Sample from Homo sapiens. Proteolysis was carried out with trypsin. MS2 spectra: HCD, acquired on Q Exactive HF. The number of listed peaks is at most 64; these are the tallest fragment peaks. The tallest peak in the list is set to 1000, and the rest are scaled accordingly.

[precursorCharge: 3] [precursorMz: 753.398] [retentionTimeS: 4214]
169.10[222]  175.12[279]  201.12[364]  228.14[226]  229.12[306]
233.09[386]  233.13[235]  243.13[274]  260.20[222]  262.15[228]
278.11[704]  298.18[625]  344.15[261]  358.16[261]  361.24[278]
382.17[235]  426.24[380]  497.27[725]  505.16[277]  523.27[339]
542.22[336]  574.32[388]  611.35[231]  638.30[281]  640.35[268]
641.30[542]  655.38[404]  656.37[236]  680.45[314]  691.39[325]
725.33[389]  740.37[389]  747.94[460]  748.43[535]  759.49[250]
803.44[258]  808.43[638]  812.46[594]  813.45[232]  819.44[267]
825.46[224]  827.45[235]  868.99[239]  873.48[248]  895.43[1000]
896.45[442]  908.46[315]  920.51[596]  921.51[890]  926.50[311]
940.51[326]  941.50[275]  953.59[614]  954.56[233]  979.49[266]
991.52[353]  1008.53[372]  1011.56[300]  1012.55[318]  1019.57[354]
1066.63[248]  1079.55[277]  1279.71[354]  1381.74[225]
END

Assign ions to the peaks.
260.20 y2
278.11 b2
361.24 y3
505.16 b4-NH3
691.39 y12 2+
747.94 y13 2+
759.49 y7
803.44 y14-H2O 2+
812.46 y14 2+
868.99 y15 2+
926.50 y16 2+
953.59 y8
1381.74 y12

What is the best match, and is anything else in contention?
YNEDLELEDAIH[+57.0215]TAILTLK
Conf.: 0.90

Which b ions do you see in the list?
b2.

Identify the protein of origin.
Proteasome subunit alpha type-2 (PSMA2, P25787), residues 178 to 196.

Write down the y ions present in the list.
y2, y3, y7, y8, y12, y13, y14, y15 and y16.

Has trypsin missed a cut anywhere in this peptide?
The peptide contains none.